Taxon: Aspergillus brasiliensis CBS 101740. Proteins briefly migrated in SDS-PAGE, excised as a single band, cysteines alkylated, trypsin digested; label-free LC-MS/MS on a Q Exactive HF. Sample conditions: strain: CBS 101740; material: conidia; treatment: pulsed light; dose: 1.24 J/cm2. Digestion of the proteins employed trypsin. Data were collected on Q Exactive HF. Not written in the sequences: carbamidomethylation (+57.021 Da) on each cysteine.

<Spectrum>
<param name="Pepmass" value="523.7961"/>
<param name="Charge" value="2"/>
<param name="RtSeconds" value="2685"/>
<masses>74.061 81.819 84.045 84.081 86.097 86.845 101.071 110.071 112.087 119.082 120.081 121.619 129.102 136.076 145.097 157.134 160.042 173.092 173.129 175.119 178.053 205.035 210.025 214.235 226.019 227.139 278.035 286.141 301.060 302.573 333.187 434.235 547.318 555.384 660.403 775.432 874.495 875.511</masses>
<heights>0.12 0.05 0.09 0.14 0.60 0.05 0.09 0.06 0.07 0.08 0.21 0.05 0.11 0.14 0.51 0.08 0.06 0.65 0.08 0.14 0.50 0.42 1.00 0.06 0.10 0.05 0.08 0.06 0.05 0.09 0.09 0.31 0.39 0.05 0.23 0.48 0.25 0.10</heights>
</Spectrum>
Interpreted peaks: b2 at 173.092, immonium L/I at 86.097, a2 at 145.097, y7 at 775.432, y5 at 547.318, y4 at 434.235, y8 at 874.495, y6 at 660.403, y1 at 175.119, a1 at 74.061, y3 at 333.187, immonium R-NH3 at 112.087, AVD internal at 286.141
Call: TAVDLLTTGR
Posterior probability: 99%
Alternatives: none
Modified residues: none
Elemental formula: C44H79N13O16
Explained intensity: 51%
Cleavages seen: 7 of 9
Taxon: Aspergillus brasiliensis
Precursor neutral mass: 1045.578 Da
Stretches of unproven order: T1-A2, T8-G9